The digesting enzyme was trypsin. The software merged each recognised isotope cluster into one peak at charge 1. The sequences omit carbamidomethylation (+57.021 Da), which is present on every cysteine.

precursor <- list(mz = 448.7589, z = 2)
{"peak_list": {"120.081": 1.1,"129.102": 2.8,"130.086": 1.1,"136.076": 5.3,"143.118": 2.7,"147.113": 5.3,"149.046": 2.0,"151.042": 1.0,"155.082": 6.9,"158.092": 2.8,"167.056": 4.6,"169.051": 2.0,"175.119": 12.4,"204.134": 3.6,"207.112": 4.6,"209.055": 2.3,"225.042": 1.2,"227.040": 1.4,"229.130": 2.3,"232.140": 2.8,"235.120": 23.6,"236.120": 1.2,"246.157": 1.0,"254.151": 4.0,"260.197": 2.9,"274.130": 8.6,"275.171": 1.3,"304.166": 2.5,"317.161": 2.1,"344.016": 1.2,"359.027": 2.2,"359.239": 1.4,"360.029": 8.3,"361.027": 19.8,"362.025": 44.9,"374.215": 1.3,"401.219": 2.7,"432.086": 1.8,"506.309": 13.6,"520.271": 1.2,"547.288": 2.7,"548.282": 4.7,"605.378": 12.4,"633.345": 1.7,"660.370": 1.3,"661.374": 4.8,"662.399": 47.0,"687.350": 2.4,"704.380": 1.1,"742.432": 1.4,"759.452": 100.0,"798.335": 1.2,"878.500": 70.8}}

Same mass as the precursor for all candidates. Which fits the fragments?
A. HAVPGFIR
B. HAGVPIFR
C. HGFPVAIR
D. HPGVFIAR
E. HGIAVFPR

D, namely HPGVFIAR. A count of matched b and y ions gives 2 for A, 2 for B, 3 for C, 8 for D and 2 for E.

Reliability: 0.99
What each peak is:
* 759.452 = y7
* 662.399 = y6
* 235.120 = b2
* 506.309 = y4
* 605.378 = y5
* 175.119 = y1
* 274.130 = b3-H2O
* 155.082 = int. PG
* 254.151 = int. PGV
* 158.092 = y1-NH3
* 401.219 = int. PGVF
* 304.166 = int. GVF
* 229.130 = y2-NH3
* 742.432 = y7-NH3
* 359.239 = y3
* 520.271 = b5-H2O
* 120.081 = immonium F
* 246.157 = y2